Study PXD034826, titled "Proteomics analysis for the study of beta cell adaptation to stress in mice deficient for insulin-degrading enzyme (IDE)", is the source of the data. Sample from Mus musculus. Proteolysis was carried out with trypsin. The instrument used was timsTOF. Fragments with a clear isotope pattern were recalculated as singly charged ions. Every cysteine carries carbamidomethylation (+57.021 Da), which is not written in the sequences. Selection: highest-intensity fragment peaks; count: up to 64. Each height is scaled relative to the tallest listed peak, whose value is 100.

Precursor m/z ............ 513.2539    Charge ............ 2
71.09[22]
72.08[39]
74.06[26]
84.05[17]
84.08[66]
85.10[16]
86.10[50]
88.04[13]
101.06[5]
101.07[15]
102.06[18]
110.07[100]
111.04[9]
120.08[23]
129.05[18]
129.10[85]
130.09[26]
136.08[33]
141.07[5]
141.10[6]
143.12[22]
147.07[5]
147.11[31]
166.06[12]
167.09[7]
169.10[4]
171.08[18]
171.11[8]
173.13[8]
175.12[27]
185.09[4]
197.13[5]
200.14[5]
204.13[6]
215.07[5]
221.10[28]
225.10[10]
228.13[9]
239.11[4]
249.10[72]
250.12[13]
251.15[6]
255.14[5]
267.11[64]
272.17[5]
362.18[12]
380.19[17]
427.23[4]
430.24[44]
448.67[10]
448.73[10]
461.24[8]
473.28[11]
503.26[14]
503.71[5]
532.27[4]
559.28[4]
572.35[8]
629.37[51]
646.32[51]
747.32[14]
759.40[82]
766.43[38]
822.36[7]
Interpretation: EHLSEPGTR
Posterior probability: 99%
Other contenders: none found
Error: -0.5 ppm
Bond coverage: 6 of 8
Protein match: Phospholipase A-2-activating protein (Plaa, P27612)
Organism: Mus musculus
Observed mass: 1024.493 Da
Identified fragments:
* 74.06 = immonium T
* 84.05 = immonium E-H2O
* 86.10 = immonium L/I
* 102.06 = a1
* 110.07 = immonium H
* 175.12 = y1
* 239.11 = a2
* 249.10 = b2-H2O
* 251.15 = int(HL)
* 267.11 = b2
* 362.18 = b3-H2O
* 380.19 = b3
* 430.24 = y4
* 448.73 = y8(2+)
* 559.28 = y5
* 646.32 = y6
* 759.40 = y7